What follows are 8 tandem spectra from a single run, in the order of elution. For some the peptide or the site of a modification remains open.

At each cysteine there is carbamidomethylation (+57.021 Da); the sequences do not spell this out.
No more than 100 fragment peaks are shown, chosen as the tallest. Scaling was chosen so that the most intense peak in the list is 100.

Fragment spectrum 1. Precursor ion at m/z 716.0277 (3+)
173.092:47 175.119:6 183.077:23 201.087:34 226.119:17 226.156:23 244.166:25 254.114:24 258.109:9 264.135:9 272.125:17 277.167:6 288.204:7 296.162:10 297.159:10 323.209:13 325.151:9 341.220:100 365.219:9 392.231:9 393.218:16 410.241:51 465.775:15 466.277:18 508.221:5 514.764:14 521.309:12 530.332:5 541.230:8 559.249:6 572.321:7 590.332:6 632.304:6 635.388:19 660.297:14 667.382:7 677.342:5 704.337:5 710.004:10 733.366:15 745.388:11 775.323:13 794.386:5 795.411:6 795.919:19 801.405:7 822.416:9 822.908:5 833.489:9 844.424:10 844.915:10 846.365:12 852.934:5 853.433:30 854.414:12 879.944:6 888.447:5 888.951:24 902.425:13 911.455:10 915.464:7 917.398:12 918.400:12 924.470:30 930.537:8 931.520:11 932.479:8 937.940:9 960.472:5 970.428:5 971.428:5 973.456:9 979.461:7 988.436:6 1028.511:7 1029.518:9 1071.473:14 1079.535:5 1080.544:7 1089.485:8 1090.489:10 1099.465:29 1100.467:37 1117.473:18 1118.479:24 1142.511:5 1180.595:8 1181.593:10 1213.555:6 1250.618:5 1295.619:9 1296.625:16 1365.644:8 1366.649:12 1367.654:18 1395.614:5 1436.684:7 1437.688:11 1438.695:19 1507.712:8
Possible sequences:
1. AQEHRDLEQKDEHLELR | 0.90
Mods: none | Calculated mass: 2145.0563 Da | Matched intensity: 6% | Cleavages seen: 6 of 16 | Neutral mass: 2145.061 Da
Fragment matches: y1 175.12 | b2-NH3 183.08 | y2 288.20 | y4 530.33 | y5 667.38 | y7 911.46 | b8 979.46 | y16-NH3^2+ 1029.52 | b9-NH3 1090.49

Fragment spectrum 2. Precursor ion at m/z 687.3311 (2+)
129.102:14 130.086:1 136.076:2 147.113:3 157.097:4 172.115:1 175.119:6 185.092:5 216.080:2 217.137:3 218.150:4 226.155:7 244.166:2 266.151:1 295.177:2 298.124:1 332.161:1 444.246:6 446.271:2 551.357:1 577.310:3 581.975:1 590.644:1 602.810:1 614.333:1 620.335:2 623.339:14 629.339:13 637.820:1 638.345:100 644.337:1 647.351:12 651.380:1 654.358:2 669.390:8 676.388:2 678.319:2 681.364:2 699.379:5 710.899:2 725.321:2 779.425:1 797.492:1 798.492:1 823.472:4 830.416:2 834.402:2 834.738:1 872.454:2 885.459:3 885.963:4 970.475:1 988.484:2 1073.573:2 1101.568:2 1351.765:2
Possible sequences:
1. VSYARPSS(ph)ASIR | 0.50
2. VSYARPS(ph)SASIR | 0.40
3. something else | 0.10
Neutral mass: 1372.648 Da
Fragment matches (first sequence): imm. Y 136.08 | internal PS-CO 157.10 | y1 175.12 | internal PS 185.09 | b3-H2O 332.16 | y4 446.27 | b5 577.31 | precursor-H3PO4^2+ 638.35 | precursor-H2O^2+ 678.32 | y7-H3PO4 699.38 | b8-H3PO4 830.42 | b10-H3PO4 988.48 | b11-H3PO4 1101.57

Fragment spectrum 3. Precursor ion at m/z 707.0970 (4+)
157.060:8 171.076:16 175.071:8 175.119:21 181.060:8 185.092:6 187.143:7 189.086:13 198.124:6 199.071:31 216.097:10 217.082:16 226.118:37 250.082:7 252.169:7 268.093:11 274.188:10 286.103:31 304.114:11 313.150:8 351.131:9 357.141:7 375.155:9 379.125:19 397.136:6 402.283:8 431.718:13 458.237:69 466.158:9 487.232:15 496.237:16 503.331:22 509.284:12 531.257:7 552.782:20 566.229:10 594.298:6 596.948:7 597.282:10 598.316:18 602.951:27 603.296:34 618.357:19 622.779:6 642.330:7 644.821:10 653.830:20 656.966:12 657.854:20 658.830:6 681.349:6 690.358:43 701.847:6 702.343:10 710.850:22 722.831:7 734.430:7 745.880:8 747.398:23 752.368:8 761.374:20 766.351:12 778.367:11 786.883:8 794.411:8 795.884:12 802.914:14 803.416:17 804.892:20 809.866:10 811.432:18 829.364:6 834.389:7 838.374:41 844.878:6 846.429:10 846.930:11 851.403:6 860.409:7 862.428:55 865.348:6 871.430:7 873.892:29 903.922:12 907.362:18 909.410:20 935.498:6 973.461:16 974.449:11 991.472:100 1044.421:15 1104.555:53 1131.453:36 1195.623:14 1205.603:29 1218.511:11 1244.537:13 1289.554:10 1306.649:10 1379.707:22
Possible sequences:
1. AVKDT(ph)LSNPQSPQPSPYNSPKPQHK | 0.55
2. AVKDTLS(ph)NPQSPQPSPYNSPKPQHK | 0.35
Neutral mass: 2824.359 Da
Fragment matches (first sequence): y4 509.28 | y10^2+ 598.32 | y12-H2O^2+ 681.35 | y12^2+ 690.36 | y6 734.43 | y13-NH3^2+ 745.88 | y14^2+ 802.91 | y14^2+ M+1 803.42 | b8-H3PO4 811.43 | y15^2+ 846.43 | y15^2+ M+1 846.93 | b8 909.41 | y8 935.50 | y10 1195.62 | y12 1379.71

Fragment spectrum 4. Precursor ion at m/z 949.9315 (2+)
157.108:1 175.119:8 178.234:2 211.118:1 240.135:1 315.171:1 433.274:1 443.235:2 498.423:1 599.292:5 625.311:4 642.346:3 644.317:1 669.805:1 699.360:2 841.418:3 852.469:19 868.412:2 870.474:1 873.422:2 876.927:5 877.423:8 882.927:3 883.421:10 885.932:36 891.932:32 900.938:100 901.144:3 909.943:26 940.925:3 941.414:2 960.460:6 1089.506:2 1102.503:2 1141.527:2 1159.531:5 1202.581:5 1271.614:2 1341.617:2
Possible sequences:
1. RASQSS(ph)LESSSGPPCIR | 0.70
2. RASQS(ph)SLESSSGPPCIR | 0.20
Neutral mass: 1897.848 Da
Fragment matches (first sequence): y1-H2O 157.11 | y1 175.12 | b2-NH3 211.12 | b4 443.24 | b6-H3PO4 599.29 | y5-NH3 625.31 | y5 642.35 | y6 699.36 | b8-H3PO4 841.42 | y8 873.42 | precursor-H3PO4^2+ 900.94 | precursor-H2O^2+ 940.93 | precursor-NH3^2+ 941.41 | y9 960.46 | y10 1089.51 | b11-H3PO4 1102.50 | b12-H3PO4 1159.53 | y11 1202.58 | y12-H3PO4 1271.61

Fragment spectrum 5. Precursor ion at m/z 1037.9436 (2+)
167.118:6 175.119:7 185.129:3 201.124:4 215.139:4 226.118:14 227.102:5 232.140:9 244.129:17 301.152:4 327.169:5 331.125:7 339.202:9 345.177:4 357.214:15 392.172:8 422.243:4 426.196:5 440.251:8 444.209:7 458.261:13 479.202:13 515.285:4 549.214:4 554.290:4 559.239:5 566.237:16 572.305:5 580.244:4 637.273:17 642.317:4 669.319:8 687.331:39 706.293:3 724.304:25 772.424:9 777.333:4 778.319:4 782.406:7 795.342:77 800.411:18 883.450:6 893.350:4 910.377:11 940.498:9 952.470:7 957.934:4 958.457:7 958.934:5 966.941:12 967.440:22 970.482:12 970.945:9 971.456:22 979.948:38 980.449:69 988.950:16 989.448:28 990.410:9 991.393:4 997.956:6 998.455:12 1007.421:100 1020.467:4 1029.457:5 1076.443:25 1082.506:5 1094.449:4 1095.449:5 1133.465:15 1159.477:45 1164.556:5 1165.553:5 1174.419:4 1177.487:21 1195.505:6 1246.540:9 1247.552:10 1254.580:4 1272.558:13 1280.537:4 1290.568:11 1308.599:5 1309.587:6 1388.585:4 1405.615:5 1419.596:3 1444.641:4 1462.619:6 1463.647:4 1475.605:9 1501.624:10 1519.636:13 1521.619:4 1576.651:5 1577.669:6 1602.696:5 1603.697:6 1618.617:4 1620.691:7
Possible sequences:
1. KDLTGGDLTS(ph)PDASASSCGR | 0.98
Mods: phosphorylation on S10 | Calculated mass: 2073.8674 Da | Matched intensity: 56% | Cleavages seen: 18 of 19 | Neutral mass: 2073.873 Da
Fragment matches: y1 175.12 | internal LT 215.14 | b2-H2O 226.12 | b2-NH3 227.10 | y2 232.14 | b2 244.13 | internal TGGD 331.13 | b3-H2O 339.20 | b3 357.21 | y3 392.17 | b4-H2O 440.25 | b4 458.26 | y4 479.20 | b5 515.29 | y5-NH3 549.21 | b6-H2O 554.29 | y5 566.24 | b6 572.31 | y6 637.27 | b7-H2O 669.32 | b7 687.33 | y7-H2O 706.29 | y7 724.30 | a8 772.42 | y8-H2O 777.33 | y8-NH3 778.32 | b8-H2O 782.41 | y8 795.34 | b8 800.41 | b9-H2O 883.45 | y9-NH3 893.35 | y9 910.38 | b10-H3PO4 970.48 | precursor-H3PO4^2+ 988.95 | precursor-H3PO4^2+ M+1 989.45 | y10 1007.42 | y11-H3PO4 1076.44 | y11 1174.42 | y12-H3PO4 1177.49 | b12 1280.54 | y13-H3PO4 1290.57 | y14-H3PO4 1405.62 | y15-H3PO4 1462.62 | y16-H3PO4 1519.64 | y17-H3PO4 1620.69

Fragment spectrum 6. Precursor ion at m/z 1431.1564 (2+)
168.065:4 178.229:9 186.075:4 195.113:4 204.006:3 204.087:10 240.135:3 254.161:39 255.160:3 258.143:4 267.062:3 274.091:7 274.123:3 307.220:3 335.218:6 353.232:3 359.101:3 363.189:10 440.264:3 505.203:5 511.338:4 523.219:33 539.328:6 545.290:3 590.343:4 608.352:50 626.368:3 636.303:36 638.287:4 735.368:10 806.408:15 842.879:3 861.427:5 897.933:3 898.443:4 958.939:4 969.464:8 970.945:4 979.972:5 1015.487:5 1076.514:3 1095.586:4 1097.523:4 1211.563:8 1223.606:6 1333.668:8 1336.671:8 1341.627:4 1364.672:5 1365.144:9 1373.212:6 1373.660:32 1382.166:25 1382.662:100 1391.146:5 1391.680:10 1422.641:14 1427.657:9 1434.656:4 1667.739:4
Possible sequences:
1. RPVSVS(ph)PSSSQEISENQYAVICSEK | 0.40
2. RPVSVSPS(ph)SSQEISENQYAVICSEK | 0.20
3. RPVSVSPSSS(ph)QEISENQYAVICSEK | 0.20
4. RPVSVSPSS(ph)SQEISENQYAVICSEK | 0.15
Neutral mass: 2860.298 Da
Fragment matches (first sequence): b2 254.16 | y2-H2O 258.14 | internal IC 274.12 | b3-H2O 335.22 | b3 353.23 | y3 363.19 | b4 440.26 | y4-H2O 505.20 | a5 511.34 | y4 523.22 | b5 539.33 | b6-H3PO4 608.35 | y5 636.30 | y6 735.37 | y7 806.41 | b17-H3PO4^2+ 897.93 | y8 969.46 | y9 1097.52 | y10 1211.56 | b12-H3PO4 1223.61 | b13-H3PO4 1336.67 | precursor-H3PO4^2+ 1382.17 | precursor-NH3^2+ 1422.64 | y12 1427.66 | b13 1434.66

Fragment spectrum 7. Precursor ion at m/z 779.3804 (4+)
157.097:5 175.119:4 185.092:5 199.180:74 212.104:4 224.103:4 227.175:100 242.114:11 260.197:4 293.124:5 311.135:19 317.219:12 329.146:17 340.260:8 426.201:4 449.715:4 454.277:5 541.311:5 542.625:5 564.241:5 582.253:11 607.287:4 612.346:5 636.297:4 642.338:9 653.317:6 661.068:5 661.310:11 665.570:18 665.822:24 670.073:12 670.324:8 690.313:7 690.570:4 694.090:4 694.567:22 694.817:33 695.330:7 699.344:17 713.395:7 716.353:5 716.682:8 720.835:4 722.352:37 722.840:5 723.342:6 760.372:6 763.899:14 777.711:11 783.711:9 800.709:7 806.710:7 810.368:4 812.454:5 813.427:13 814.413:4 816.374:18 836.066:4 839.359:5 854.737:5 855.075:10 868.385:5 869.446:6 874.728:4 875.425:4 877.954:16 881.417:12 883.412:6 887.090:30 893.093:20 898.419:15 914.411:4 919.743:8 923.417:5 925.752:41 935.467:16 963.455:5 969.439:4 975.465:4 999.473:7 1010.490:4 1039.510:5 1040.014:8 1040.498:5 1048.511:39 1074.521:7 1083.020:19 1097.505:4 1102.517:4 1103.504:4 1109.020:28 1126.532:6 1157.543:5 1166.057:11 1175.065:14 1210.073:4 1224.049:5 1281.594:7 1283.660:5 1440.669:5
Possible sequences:
1. LLLPGSSPSS(ph)PEDEVKDREGEVTASHGLK | 0.95
Mods: phosphorylation on S10 | Calculated mass: 3113.4918 Da | Matched intensity: 53% | Cleavages seen: 16 of 28 | Neutral mass: 3113.492 Da
Fragment matches: internal SP-CO 157.10 | internal SP 185.09 | a2 199.18 | internal PGS-H2O 224.10 | b2 227.18 | internal PGS 242.11 | y2 260.20 | y3 317.22 | internal PGSS 329.15 | b3 340.26 | internal PGSSP 426.20 | y4 454.28 | y5 541.31 | y15^3+ 542.63 | y6 612.35 | y12^2+ 642.34 | y26^4+ 694.57 | y26^4+ M+1 694.82 | y19^3+ 699.34 | y7 713.40 | y27^4+ 722.84 | y14^2+ 763.90 | y8 812.45 | y15^2+ 813.43 | y22^3+ 816.37 | y16-NH3^2+ 869.45 | y16^2+ 877.95 | y26^3+ 925.75 | y17^2+ 935.47 | y27^3+ 963.46 | y19-H2O^2+ 1039.51 | y19-NH3^2+ 1040.01 | y19^2+ 1048.51 | y20-H3PO4^2+ 1083.02 | y21-H3PO4^2+ 1126.53 | y22-H3PO4^2+ 1175.07 | y22^2+ 1224.05 | y12 1283.66
Probably co-isolated: ALSDHHVYLEGTLLKPNMVTPGHACTQK/4 at m/z 780.15, with y5 607.29 | b7 760.37 | y8 898.42 | y9 999.47 | y13 1440.67

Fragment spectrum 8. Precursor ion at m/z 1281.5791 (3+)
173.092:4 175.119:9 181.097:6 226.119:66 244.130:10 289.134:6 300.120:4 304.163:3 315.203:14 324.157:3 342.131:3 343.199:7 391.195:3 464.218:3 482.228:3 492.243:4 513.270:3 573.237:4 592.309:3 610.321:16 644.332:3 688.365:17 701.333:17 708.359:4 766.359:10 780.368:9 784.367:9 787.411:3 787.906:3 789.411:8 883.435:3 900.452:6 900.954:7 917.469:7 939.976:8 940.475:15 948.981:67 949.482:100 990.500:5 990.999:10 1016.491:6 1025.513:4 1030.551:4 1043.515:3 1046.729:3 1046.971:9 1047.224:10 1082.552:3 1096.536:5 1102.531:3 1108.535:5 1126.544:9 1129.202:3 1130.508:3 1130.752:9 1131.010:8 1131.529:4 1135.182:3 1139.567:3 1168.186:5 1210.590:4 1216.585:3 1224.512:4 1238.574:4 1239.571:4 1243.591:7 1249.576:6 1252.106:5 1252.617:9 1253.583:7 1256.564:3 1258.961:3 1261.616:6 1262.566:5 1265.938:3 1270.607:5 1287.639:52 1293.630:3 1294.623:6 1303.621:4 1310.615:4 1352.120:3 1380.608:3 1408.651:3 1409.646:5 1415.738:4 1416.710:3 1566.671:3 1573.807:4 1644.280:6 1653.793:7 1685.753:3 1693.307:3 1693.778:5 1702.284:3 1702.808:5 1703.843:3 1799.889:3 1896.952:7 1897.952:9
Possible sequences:
1. ATAVPDSLCKT(ph)PEDIST(ph)PPEGTKPCLQTPVTSER | 0.65
2. ATAVPDS(ph)LCKTPEDIST(ph)PPEGTKPCLQTPVTSER | 0.25
Neutral mass: 3841.715 Da
Fragment matches (first sequence): b2 173.09 | y1 175.12 | b3-H2O 226.12 | b3 244.13 | internal CK 289.13 | internal PDS 300.12 | y2 304.16 | a4 315.20 | internal PPE 324.16 | internal PED 342.13 | b4 343.20 | y3 391.20 | internal PPEGT 482.23 | y4 492.24 | internal PEGTK 513.27 | internal PDSLC 573.24 | internal PPEGTK 610.32 | y11^2+ 644.33 | y6 688.37 | internal PDSLCK 701.33 | y14^2+ 787.41 | y14^2+ M+1 787.91 | y7 789.41 | y16^2+ 900.45 | y16^2+ M+1 900.95 | y8 917.47 | y17-H2O^2+ 939.98 | y17-NH3^2+ 940.48 | y17^2+ 948.98 | y17^2+ M+1 949.48 | y18-H3PO4^2+ 990.50 | y18-H3PO4^2+ M+1 991.00 | b10-H2O 1025.51 | y9 1030.55 | b10 1043.52 | b11-H3PO4 1126.54 | y11-NH3 1270.61 | y11 1287.64 | y12 1415.74 | y14 1573.81 | y16 1799.89 | y17 1896.95 | y17 M+1 1897.95

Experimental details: organism=Mus musculus. Sample conditions: strain: C57; material: sensorimotor cortex homogenate; treatment: alpha-synuclein preformed fibrils; time: 3 months post-injection; extract: phosphopeptide enrichment (PolyMAC). Digestion was done with trypsin. MS instrument: Orbitrap Fusion Lumos | fragmentation: HCD.